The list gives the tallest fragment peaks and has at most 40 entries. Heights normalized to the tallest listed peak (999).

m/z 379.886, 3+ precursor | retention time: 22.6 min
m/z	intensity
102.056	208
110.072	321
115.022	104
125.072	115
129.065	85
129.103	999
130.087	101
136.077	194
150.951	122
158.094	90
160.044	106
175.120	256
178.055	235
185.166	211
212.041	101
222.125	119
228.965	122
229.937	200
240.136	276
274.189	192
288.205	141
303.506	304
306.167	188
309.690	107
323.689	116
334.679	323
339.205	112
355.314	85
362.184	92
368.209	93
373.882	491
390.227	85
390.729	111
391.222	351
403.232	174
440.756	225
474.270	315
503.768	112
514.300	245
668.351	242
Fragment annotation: 175.120 -> y1+ +R | 274.189 -> y2+ +V | 403.232 -> y3+ +E | 474.270 -> y4+ +A | 306.167 -> y5++ +H | 668.351 -> y6+ +G | 334.679 -> y6++ | 391.222 -> y7++ +I | 440.756 -> y8++ +V | 368.209 -> b7++ | 158.094 -> y1-NH3+ | 240.136 -> b2-H2O+ | 339.205 -> b3-H2O+ | 323.689 -> b6-H2O++ | 102.056 -> a1+ | 373.882 -> precursor-H2O+++ | 110.072 -> immonium H
Likeliest peptide: EKVIGHAEVR 99%
Modified residues: none; Monoisotopic mass: 1136.6302 Da; Matched intensity: 49%; Backbone bonds with an ion: 8 of 9; Protein: Translation initiation factor IF-2 (infB, A0ABT6THF9); Location: 938-947

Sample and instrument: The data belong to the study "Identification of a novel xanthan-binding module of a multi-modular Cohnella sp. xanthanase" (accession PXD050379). The sample derives from Cohnella sp. The sample: strain: 56 VKM B-36720; genome: JAZDQE000000000; material: culture supernatant (secretome); extract: in-gel tryptic digest. Protein digestion was performed with trypsin. Spectra were acquired by HCD fragmentation; the instrument was Q Exactive HF.